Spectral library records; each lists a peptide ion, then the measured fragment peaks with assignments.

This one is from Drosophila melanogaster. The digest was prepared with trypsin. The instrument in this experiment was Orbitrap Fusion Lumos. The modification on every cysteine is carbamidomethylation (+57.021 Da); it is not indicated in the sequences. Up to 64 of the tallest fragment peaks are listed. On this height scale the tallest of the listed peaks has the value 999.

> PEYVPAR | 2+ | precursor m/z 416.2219
129.1021, 50
131.1173, 52
136.0750, 23 = imm Y
143.1175, 65
147.1122, 37
157.1330, 302
173.0910, 26
175.1183, 75 = y1+
183.1491, 30
185.1282, 183
186.1246, 27
197.1279, 25
199.1073, 79 = a2+
201.0860, 59
204.1340, 127
225.1246, 22
227.1026, 59 = b2+
233.1282, 55
242.1504, 42
246.1550, 41 = y2+
259.0923, 53
275.1716, 204
303.1751, 20 = y5++
326.1778, 62 = y3-NH3+
330.1290, 85
330.6772, 36
343.2053, 65 = y3+
349.6831, 22
354.1666, 54
359.2051, 47
360.2011, 94
372.1768, 52
388.2553, 165
390.1645, 34 = b3+
400.2290, 145
418.2075, 27
425.2020, 34
442.2751, 56 = y4+
443.2133, 78
448.2121, 25
475.2264, 64
486.2537, 23
499.2879, 45
504.2717, 19
514.2535, 33
515.2914, 19
517.2972, 140
531.2988, 23
562.3035, 27
563.2921, 35
571.2697, 34
588.3113, 301 = y5-NH3+
605.3381, 241 = y5+
617.3597, 43
628.3318, 87
629.3245, 38
646.3387, 583
659.3580, 54
660.3458, 151
699.3467, 87
716.3680, 74 = y6-H2O+
717.3746, 999
734.3770, 221 = y6+
897.4302, 46
Conf.: 99%